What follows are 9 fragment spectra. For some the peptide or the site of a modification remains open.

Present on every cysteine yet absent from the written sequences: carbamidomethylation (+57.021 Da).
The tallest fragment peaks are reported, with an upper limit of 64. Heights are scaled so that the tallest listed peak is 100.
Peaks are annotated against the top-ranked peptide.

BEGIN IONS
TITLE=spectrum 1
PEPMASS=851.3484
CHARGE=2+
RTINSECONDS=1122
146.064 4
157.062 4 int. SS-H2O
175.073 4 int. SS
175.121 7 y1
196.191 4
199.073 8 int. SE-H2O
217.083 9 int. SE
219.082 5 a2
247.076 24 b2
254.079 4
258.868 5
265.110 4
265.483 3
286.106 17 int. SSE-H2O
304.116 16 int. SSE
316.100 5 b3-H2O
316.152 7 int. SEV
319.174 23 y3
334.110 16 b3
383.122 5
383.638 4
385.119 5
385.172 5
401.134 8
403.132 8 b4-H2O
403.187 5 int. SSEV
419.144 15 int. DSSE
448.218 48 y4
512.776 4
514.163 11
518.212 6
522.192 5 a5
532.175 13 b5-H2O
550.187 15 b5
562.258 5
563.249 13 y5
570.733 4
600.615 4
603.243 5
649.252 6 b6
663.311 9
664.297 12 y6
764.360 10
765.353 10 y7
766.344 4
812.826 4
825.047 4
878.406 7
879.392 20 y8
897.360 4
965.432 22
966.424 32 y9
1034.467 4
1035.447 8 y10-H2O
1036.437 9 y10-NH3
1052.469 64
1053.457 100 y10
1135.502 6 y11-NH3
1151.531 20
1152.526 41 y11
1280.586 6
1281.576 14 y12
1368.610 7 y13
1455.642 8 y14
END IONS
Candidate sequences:
* MDSSEVSSNTTN(deam)EGSR | strong
* MDSSEVSSN(deam)TTNEGSR | very weak
Share of listed intensity explained: 69%
Organism: Trichoplusia ni
Precursor neutral mass: 1700.682 Da

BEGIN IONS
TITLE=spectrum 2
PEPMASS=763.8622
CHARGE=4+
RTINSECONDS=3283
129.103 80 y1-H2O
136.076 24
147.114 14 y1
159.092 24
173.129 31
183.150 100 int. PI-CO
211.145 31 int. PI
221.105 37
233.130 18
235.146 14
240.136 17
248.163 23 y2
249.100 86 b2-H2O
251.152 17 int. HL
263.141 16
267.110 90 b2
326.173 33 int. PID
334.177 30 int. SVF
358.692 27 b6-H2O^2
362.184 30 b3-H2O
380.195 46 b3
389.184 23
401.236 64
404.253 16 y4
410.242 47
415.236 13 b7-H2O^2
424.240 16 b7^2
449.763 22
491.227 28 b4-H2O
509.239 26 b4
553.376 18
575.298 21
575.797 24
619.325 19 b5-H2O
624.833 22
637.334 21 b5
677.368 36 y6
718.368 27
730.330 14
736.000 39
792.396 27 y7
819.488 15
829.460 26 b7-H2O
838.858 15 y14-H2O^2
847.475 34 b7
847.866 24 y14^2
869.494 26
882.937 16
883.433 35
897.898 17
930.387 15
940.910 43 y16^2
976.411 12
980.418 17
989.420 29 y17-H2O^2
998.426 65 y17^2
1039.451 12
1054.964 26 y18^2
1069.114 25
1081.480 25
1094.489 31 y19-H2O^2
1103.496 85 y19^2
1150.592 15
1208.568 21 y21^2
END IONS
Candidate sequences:
* EHLEKPIPIDSVFTQDEMIDCIGVTK with a calcium ion in place of two protons (+37.947 Da); the site is not settled | strong
Organism: Trichoplusia ni
Precursor neutral mass: 3051.420 Da

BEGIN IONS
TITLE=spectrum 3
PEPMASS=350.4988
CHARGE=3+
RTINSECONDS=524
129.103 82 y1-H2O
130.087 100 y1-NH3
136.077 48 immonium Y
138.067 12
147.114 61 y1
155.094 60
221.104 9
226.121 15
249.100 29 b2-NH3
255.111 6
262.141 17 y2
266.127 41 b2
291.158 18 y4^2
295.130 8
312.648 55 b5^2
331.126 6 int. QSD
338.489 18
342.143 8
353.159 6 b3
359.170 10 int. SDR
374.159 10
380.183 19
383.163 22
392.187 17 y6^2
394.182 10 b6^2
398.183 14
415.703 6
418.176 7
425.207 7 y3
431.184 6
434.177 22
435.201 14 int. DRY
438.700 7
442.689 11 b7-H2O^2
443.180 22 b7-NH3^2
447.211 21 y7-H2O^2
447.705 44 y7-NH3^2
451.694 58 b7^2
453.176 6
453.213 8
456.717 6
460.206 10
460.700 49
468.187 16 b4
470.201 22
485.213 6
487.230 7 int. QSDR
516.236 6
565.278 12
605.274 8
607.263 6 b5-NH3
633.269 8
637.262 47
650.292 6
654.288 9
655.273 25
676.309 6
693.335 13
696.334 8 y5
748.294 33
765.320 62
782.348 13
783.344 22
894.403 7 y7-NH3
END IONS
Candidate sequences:
* HQSDRYDK selected as M+1 | very strong
Share of listed intensity explained: 54%
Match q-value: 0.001
Organism: Trichoplusia ni
Precursor neutral mass: 1048.475 Da (M+1 peak)

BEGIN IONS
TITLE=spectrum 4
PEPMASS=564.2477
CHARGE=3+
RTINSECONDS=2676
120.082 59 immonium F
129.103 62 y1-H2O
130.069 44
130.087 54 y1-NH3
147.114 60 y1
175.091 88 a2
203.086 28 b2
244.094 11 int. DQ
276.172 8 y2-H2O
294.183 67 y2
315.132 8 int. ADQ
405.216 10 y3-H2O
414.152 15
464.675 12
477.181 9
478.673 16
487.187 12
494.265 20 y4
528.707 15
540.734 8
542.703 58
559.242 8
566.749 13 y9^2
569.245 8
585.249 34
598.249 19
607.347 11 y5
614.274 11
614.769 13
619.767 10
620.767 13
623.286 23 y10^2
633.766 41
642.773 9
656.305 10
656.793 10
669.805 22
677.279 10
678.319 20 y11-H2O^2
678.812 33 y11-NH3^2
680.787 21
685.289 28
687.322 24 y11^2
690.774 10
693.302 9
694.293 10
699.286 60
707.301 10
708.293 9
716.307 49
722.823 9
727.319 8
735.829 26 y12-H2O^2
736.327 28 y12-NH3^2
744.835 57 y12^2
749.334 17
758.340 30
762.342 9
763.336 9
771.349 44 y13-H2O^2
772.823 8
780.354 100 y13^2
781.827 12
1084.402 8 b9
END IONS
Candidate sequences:
* MADQLTEEQIAEFK with a calcium ion in place of two protons (+37.947 Da); the site is not settled | strong
Organism: Trichoplusia ni
Precursor neutral mass: 1689.721 Da

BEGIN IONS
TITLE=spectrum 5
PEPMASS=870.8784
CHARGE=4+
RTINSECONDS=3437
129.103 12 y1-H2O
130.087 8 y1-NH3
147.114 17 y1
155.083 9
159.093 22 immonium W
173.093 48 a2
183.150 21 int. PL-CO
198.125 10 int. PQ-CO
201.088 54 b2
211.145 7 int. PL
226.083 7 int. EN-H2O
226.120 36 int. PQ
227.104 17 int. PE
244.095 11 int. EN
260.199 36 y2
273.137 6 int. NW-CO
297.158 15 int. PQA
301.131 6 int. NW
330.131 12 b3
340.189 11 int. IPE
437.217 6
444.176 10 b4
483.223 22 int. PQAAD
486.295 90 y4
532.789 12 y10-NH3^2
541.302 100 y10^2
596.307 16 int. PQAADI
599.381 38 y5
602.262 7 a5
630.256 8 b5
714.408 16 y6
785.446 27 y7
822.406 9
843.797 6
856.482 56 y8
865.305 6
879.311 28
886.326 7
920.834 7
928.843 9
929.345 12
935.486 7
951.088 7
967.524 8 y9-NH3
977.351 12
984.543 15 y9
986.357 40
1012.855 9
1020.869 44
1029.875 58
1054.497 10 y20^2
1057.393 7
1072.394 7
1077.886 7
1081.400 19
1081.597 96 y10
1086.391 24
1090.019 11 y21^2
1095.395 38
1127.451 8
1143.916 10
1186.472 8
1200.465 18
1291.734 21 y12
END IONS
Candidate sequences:
* AEENWNDENAEAGSMAVDSMPLPQAADIPEIK plus a calcium ion in place of two protons (+37.947 Da), site not determined | strong
Organism: Trichoplusia ni
Precursor neutral mass: 3479.484 Da

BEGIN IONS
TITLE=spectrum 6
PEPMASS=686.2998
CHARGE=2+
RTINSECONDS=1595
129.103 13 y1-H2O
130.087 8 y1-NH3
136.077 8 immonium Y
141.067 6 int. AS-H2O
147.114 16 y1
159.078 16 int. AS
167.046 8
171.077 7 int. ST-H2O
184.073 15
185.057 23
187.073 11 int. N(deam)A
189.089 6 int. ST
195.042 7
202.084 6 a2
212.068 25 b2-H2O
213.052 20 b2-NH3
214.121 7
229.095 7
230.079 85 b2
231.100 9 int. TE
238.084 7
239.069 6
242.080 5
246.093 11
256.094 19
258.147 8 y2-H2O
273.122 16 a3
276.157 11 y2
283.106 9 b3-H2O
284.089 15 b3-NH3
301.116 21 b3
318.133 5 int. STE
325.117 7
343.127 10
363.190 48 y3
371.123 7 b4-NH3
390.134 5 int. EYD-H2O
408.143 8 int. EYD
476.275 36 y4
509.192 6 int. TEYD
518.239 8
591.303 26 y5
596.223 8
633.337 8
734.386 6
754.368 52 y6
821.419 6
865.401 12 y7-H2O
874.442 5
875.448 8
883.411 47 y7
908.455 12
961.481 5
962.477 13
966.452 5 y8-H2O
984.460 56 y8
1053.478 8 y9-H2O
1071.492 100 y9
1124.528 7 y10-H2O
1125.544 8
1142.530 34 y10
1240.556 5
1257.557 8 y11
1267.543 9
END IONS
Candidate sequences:
* NN(deam)ASTEYDLSEK | moderate
* N(deam)NASTEYDLSEK | very weak
Organism: Trichoplusia ni
Precursor neutral mass: 1370.585 Da

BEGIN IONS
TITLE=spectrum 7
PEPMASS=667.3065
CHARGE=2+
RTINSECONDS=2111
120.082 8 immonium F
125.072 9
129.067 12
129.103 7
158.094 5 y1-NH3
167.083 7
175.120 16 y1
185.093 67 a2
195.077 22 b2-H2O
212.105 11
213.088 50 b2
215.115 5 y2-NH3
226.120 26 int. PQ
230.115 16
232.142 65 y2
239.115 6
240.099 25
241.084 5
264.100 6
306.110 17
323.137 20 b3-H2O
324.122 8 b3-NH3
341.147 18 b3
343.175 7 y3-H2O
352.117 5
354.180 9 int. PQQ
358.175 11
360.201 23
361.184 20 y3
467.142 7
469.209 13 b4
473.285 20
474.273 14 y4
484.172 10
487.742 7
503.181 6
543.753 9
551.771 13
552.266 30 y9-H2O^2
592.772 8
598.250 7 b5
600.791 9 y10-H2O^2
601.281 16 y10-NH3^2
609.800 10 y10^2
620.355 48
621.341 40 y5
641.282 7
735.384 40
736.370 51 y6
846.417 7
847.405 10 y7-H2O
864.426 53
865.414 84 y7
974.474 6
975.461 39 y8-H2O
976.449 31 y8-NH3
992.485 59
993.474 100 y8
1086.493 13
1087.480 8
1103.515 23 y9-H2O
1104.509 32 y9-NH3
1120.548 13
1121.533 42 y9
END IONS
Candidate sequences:
* DPQQEDFLQ(deam)GR | strong
Share of listed intensity explained: 65%
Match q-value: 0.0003
Organism: Trichoplusia ni
Precursor neutral mass: 1332.598 Da

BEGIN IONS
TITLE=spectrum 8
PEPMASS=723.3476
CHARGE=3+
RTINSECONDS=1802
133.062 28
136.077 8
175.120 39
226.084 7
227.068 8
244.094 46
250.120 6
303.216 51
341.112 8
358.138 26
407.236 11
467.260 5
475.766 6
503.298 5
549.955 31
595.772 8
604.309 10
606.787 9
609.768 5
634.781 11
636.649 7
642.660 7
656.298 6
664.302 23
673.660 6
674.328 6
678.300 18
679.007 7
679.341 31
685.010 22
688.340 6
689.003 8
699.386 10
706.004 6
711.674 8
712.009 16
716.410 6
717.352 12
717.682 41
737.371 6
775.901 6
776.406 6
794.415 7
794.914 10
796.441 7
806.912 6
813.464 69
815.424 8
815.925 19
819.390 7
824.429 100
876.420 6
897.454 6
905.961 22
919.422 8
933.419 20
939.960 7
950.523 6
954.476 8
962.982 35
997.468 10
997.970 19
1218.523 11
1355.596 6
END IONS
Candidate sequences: not identified
Precursor neutral mass: 2167.021 Da

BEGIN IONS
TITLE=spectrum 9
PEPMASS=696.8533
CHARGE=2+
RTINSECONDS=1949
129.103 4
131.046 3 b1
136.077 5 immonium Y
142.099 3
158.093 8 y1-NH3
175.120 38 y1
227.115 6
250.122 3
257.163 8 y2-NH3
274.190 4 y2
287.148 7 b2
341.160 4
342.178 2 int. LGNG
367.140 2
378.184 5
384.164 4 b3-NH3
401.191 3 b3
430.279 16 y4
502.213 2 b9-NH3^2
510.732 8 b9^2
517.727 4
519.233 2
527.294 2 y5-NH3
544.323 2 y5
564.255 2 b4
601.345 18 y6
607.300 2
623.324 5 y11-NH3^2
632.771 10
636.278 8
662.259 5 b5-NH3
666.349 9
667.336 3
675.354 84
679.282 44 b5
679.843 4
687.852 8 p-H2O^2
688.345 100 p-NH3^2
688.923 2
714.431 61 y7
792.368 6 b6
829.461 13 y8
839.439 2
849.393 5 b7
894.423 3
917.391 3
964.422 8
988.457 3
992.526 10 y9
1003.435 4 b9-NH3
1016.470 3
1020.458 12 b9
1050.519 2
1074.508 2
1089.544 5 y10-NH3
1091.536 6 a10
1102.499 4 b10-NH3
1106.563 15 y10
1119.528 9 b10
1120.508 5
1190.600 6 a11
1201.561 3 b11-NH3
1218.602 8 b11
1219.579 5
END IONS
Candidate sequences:
* (carb)-SRNYDLGNGVVR | strong
Share of listed intensity explained: 71%
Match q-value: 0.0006
Organism: Trichoplusia ni
Precursor neutral mass: 1391.692 Da

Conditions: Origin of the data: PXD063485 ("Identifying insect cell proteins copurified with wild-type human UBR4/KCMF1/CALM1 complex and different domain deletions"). The sample comes from Trichoplusia ni. Recorded for this sample: strain: High Five cells; material: purified recombinant human UBR4/KCMF1/CALM1 complex with copurified insect proteins; extract: HisTrap affinity and size-exclusion purification. Protease: trypsin. The fragmentation method was HCD, and the measurements were made on Orbitrap Exploris 480.